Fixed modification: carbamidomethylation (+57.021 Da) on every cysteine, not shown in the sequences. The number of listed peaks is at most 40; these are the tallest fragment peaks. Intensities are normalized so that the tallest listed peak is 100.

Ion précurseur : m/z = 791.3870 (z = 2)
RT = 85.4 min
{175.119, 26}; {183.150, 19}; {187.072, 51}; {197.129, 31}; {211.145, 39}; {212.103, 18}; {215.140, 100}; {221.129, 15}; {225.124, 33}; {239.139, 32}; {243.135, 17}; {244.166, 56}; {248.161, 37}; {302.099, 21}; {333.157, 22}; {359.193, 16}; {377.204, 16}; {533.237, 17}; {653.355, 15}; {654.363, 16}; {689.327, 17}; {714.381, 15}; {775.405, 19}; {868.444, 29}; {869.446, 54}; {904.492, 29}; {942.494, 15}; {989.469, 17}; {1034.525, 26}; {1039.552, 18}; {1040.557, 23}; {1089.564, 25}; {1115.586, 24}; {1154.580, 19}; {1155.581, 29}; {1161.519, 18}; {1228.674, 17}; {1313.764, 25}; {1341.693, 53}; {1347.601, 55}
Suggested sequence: ELGEDGISQYLETK (confidence 90%)
Molecular formula: C68H108N16O27
Precursor mass error: +1.6 ppm
Share of listed intensity explained: 25%
Bonds covered: 5 of 13
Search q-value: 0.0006
Source protein: Mitochondrial aldehyde dehydrogenase (692889, Q2F5Y9)
Position in protein: 463-476
Protein's organism: Bombyx mori
Precursor neutral mass: 1580.759 Da
Fragment matches: [(248.161, "y2"), (377.204, "y3"), (653.355, "y5"), (868.444, "y7"), (243.135, "b2"), (359.193, "y3-H2O"), (225.124, "b2-H2O"), (215.140, "a2"), (302.099, "int. GED")]

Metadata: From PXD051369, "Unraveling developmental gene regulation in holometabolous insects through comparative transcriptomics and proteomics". Biological source: Bombyx mori. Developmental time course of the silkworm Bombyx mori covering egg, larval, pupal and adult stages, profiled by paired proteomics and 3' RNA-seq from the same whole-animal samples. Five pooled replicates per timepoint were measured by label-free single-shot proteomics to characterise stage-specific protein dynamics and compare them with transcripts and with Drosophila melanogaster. The digestion used trypsin. Fragment spectra were generated by HCD and measured on Orbitrap Exploris 480.